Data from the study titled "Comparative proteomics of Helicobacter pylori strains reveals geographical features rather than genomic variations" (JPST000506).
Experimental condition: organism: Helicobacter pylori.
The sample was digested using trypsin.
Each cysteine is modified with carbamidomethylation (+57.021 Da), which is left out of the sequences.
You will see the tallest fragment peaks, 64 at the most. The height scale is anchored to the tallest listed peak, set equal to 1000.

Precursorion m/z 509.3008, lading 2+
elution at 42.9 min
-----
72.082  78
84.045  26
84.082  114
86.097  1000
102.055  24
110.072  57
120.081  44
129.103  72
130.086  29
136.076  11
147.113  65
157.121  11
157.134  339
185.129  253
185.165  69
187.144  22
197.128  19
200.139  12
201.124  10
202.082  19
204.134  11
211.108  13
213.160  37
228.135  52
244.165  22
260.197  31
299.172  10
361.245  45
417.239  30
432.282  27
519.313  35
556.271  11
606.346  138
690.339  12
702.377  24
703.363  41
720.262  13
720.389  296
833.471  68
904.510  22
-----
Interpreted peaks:
- y1, 147.113
- y2, 260.197
- y3, 361.245
- y4, 432.282
- y5, 519.313
- y6, 606.346
- y7, 720.389
- y8, 833.471
- y8++, 417.239
- y9, 904.510
- b2, 185.129
- y1-H2O, 129.103
- y1-NH3, 130.086
- y7-H2O, 702.377
- y7-NH3, 703.363
- a2, 157.134
- internal IN-CO, 200.139
- internal NS, 202.082
- internal IN, 228.135
- internal AIN, 299.172
- Imm-K-NH3, 84.082
- Imm-L/I, 86.097
Interpretation: LAINSSATLK
Conf.: 99%
PTMs: none
Precursor mass error: +0.4 ppm
Share of listed intensity explained: 85%
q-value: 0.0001
Order not shown by the fragments: none